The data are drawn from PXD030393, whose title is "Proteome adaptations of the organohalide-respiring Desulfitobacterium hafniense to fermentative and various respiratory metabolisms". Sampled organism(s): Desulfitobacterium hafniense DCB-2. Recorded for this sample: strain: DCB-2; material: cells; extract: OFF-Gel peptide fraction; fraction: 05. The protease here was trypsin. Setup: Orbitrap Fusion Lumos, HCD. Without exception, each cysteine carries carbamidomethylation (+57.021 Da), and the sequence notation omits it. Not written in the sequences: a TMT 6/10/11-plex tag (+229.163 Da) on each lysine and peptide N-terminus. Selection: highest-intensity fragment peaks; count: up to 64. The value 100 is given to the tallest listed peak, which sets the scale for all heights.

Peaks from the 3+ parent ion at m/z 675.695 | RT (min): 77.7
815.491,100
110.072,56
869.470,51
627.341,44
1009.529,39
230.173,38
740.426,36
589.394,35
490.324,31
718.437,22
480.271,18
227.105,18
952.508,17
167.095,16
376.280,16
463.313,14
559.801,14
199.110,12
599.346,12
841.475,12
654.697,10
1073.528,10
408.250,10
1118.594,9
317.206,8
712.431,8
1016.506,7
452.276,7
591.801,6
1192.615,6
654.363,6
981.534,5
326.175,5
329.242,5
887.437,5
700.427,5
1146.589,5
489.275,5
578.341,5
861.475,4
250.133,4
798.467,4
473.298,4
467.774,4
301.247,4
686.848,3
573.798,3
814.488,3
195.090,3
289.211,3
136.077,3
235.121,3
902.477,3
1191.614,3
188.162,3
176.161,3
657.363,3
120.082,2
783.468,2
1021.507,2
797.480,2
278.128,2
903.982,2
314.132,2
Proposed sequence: SYFLEM(ox)GHPEVNK (very strong)
Modified residues: oxidation on M6 | Theoretical neutral mass: 2024.0443 Da | Explained intensity: 85% | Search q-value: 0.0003 | From protein: Cof-like hydrolase (Dhaf_4730, B8FYX3) | Position in protein: 182-194 | Organism: Desulfitobacterium hafniense | Observed mass: 2024.063 Da | Stretches of unproven order: none
Marked peaks:
110.07 → imm(H)
120.08 → imm(F)
136.08 → imm(Y)
167.10 → int. GH-CO
195.09 → int. GH
199.11 → int. PE-CO
227.11 → int. PE
230.17 → cleaved tag
235.12 → int. HP
289.21 → a1
317.21 → b1
326.18 → int. PEV
376.28 → y1
408.25 → y5++
452.28 → a2
467.77 → y6-H2O++
473.30 → y2-NH3
480.27 → b2
490.32 → y2
589.39 → y3
599.35 → a3
627.34 → b3
654.36 → precursor-CH4SO+++
654.70 → precursor-CH4SO+++ 13C
700.43 → y4-H2O
712.43 → a4
718.44 → y4
740.43 → b4
797.48 → y5-H2O
798.47 → y5-NH3
815.49 → y5
841.48 → a5
869.47 → b5
952.51 → b6-CH4SO
1009.53 → b7-CH4SO
1016.51 → b6
1073.53 → b7
1146.59 → b8-CH4SO